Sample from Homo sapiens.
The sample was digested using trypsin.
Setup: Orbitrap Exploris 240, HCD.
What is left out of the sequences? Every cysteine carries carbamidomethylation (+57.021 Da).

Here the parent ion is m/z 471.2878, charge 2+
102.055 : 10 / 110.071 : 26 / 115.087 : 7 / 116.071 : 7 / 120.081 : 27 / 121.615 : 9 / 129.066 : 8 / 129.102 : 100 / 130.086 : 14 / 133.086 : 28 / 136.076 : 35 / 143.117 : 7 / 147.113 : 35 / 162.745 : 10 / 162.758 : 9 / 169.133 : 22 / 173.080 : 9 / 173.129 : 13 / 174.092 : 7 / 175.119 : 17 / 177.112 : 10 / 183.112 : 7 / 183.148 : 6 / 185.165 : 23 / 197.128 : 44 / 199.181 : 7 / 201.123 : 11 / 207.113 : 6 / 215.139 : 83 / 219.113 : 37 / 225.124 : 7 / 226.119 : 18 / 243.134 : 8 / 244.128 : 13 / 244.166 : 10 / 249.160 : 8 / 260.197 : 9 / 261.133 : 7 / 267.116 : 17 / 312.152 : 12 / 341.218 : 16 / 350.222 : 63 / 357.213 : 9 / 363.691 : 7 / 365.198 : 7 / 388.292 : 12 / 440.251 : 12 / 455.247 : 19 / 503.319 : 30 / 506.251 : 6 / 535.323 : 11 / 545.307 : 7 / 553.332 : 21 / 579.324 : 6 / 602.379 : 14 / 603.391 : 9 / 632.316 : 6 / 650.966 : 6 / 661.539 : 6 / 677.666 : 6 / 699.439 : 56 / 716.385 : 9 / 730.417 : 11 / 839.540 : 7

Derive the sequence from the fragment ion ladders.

At charge 2+, a precursor m/z of 471.2878 gives a neutral mass of 940.561 Da.

Beginning at water plus a proton (19.018), read the y ions from the C-terminus:
y1 147.113: +128.095 = K
y2 260.197: +113.084 = L/I
y3 388.292: +128.095 = K
y4 503.319: +115.027 = D
y5 602.379: +99.060 = V
y6 699.439: +97.060 = P
Going from the last y ion to the whole peptide (MH+): 242.13 = possibly E + L/I, or K + N (order not shown)

Combined: [gap 242.13]PVDKLK. These steps give only the mass of each gap. L is written for L/I.

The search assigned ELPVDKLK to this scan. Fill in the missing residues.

EL weighs 242.127, for the gap of 242.13.
Total: 940.559 Da calculated, 940.561 Da from the precursor.

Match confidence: 99%
Identified fragments:
102.055: a(1)
129.102: y(1)-H2O
130.086: y(1)-NH3
147.113: y(1)
215.139: a(2)
225.124: b(2)-H2O
243.134: b(2)
260.197: y(2)
312.152: internal-PVD
341.218: y(6)-H2O^2
350.222: y(6)^2
357.213: internal-DKL
388.292: y(3)
440.251: internal-PVDK
503.319: y(4)
553.332: internal-PVDKL
602.379: y(5)
699.439: y(6)